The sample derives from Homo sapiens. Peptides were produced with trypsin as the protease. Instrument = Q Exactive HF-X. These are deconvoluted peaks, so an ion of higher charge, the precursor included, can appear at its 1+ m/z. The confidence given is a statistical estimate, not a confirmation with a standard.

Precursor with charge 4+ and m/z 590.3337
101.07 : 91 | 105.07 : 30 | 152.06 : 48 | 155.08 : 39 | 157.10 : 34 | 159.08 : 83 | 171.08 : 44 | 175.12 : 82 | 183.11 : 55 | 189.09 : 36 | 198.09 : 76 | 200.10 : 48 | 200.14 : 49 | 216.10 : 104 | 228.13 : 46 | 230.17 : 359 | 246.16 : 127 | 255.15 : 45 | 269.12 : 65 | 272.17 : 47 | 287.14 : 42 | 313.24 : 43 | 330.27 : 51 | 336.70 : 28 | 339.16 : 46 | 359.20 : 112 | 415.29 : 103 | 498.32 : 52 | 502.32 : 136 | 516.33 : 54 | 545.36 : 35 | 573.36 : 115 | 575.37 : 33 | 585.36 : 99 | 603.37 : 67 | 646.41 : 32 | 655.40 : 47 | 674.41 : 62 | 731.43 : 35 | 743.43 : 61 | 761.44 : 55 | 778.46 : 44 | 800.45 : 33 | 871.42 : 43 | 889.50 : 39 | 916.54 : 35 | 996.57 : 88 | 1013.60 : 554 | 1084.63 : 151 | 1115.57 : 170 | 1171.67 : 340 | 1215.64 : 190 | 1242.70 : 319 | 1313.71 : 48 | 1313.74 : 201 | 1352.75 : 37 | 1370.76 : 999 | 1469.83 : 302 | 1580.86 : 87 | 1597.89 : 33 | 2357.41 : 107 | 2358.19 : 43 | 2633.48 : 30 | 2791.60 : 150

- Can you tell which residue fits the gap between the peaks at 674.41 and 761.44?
  Observed 87.03, residue mass 87.03, matched to serine (S).

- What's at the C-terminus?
  Residue: arginine (R).

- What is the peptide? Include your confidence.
  ASGK(tmt)TSQVGAASAPAK(tmt)ESPR
Est. probability: 99%

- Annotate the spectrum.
  y1: 175.12
y2: 272.17
y3: 359.20
y6: 916.54
y7: 1013.60
y8: 1084.63
y9: 1171.67
y10: 1242.70
y11: 1313.74
y12: 1370.76
y13: 1469.83
y14: 1597.89
b2: 159.08
b3: 216.10
b4: 573.36
b5: 674.41
b6: 761.44
b7: 889.50
y2-NH3: 255.15
y7-NH3: 996.57
y12-H2O: 1352.75
y14-NH3: 1580.86
b3-H2O: 198.09
b6-H2O: 743.43
a4: 545.36
a5: 646.41
internal VG: 157.10
internal TS-H2O: 171.08
internal TS: 189.09
internal GAA: 200.10
internal QV-CO: 200.14
internal QV: 228.13
internal GAAS: 287.14
internal GK(tmt): 415.29
internal GK(tmt)T-H2O: 498.32
internal SGK(tmt): 502.32
internal GK(tmt)T: 516.33
internal SGK(tmt)T: 603.37
internal PAK(tmt)E: 655.40
immonium Q: 101.07
cleaved tag: 230.17

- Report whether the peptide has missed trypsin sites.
  The enzyme failed to cut after K4 and K16, giving a count of 2.